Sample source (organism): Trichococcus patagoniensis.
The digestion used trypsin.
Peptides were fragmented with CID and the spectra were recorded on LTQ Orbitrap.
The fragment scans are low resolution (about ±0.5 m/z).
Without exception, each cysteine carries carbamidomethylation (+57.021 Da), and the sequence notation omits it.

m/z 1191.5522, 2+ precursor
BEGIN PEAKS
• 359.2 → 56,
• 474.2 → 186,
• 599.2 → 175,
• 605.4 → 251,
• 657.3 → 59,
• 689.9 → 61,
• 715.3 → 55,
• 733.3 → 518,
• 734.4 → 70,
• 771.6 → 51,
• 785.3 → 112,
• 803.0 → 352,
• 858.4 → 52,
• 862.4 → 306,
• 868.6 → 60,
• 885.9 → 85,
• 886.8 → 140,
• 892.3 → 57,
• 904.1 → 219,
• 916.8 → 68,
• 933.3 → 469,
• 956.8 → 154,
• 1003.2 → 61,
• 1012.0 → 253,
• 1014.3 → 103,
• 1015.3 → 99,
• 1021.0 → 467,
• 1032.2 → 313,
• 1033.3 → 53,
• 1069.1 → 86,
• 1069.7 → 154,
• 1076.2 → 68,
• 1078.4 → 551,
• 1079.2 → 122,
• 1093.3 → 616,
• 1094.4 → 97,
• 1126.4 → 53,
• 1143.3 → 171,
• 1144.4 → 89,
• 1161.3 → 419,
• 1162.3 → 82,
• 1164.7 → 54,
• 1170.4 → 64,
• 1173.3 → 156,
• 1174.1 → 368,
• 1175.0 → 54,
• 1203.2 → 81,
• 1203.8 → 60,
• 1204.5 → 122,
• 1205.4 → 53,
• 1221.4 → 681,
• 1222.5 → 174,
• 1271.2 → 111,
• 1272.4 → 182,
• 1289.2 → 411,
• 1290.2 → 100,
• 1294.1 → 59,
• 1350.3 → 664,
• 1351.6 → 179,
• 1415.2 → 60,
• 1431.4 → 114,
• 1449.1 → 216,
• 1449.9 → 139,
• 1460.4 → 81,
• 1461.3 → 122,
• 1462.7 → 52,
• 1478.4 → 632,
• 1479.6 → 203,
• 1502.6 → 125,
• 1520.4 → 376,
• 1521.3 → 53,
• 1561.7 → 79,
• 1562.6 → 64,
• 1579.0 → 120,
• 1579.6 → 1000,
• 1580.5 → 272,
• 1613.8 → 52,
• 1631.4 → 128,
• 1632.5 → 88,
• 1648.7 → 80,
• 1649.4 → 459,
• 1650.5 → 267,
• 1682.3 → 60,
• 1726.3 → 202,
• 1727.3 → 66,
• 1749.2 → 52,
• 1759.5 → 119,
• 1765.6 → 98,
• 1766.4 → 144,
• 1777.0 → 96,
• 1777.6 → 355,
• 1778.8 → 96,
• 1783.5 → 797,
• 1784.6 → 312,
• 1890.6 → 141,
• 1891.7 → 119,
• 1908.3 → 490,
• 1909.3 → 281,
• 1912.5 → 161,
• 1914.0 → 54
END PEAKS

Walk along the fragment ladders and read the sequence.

The precursor m/z of 1191.5522 at charge 2+ translates to a neutral mass of 2381.090 Da.

The y ladder begins at 19.018 (water plus a proton) and is read from the C-terminus:
y? 359.2: +340.2 = a gap, not read here
y? 474.2: +115.0 = D
y? 733.3: +259.1 = maybe C(+57.02) + V, or K/Q + M; order not shown
y? 862.4: +129.1 = E
y? 933.3: +70.9 = A
y? 1093.3: +160.0 = C(+57.02)
y? 1221.4: +128.1 = K/Q
y? 1350.3: +128.9 = E
y? 1478.4: +128.1 = K/Q
y? 1579.6: +101.2 = T
y? 1726.3: +146.7 = F
y? 1783.5: +57.2 = G
y? 1912.5: +129.0 = E
Taking the last y ion from MH+ leaves 469.6 = a gap, not read here

The b series goes from the N-terminus, and its starting value is a proton (1.007):
b? 599.2: +598.2 = a gap, not read here
b? 803.0: +203.8 = maybe F + G, or G + M(+15.99); order not shown
b? 904.1: +101.1 = T
b? 1032.2: +128.1 = K/Q
b? 1161.3: +129.1 = E
b? 1289.2: +127.9 = K/Q
b? 1520.4: +231.2 = maybe A + C(+57.02); order not shown
b? 1649.4: +129.0 = E
b? 1777.6: +128.2 = K/Q

Across the two ladders, b 1777.6 to the complement of y 474.2: 131.3 = M

Sequence with mass gaps: (469.6 Da)EGFT(K/Q)E(K/Q)CAE(K/Q)MD(340.2 Da).

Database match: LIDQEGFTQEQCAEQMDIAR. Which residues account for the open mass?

469.6: LIDQ, 469.254 by calculation
340.2: IAR, 340.222 by calculation
Peptide mass: 2381.063 Da (calculated).

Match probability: 0.99
Annotated peaks:
mz,ion
359.2,y3
474.2,y4
599.2,b5
715.3,y6-H2O
733.3,y6
734.4,y6 iso1
785.3,b7-H2O
803.0,b7
862.4,y7
892.3,y15^2
904.1,b8
933.3,y8
956.8,y16^2
1014.3,b9-H2O
1021.0,y17^2
1032.2,b9
1033.3,b9 iso1
1076.2,y9-NH3
1078.4,y18^2
1093.3,y9
1094.4,y9 iso1
1143.3,b10-H2O
1161.3,b10
1162.3,b10 iso1
1221.4,y10
1222.5,y10 iso1
1272.4,b11-NH3
1289.2,b11
1290.2,b11 iso1
1350.3,y11
1431.4,b12-H2O
1460.4,y12-H2O
1461.3,y12-NH3
1478.4,y12
1479.6,y12 iso1
1502.6,b13-H2O
1520.4,b13
1521.3,b13 iso1
1579.6,y13
1580.5,y13 iso1
1631.4,b14-H2O
1649.4,b14
1650.5,b14 iso1
1726.3,y14
1727.3,y14 iso1
1759.5,b15-H2O
1765.6,y15-H2O
1777.6,b15
1778.8,b15 iso1
1783.5,y15
1784.6,y15 iso1
1890.6,b16-H2O
1912.5,y16